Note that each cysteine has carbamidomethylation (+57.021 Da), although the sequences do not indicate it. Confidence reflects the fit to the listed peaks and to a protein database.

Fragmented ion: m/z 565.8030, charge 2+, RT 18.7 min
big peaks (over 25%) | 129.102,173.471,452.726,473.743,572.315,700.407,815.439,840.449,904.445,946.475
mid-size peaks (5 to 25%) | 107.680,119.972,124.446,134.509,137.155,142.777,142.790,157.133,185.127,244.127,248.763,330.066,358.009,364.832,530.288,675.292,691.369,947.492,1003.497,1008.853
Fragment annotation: 572.315 = y5, 700.407 = y6 +K, 815.439 = y7 +D, 946.475 = y8 +M, 473.743 = y8^2, 530.288 = y9^2 +L, 185.127 = b2 +AL, 157.133 = a2
Proposed sequence: ALMDKPSNVR
Assignment confidence: 99%
Error: +0.1 ppm
Share of listed intensity explained: 38%
Backbone bonds with an ion: 5 of 9
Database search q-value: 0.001
Protein's organism: Schizosaccharomyces japonicus
Measured neutral mass: 1129.591 Da
Residues whose order the peaks leave open: P6-R10

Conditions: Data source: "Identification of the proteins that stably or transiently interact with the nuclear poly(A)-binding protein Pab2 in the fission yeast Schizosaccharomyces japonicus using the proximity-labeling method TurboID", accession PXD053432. The sample derives from Schizosaccharomyces japonicus. The sample: material: vegetative cells; genotype: parental strain (untagged); treatment: no bait (parental control); extract: streptavidin enrichment of biotinylated proteins. Digestion: trypsin. Acquired on Orbitrap Fusion with HCD.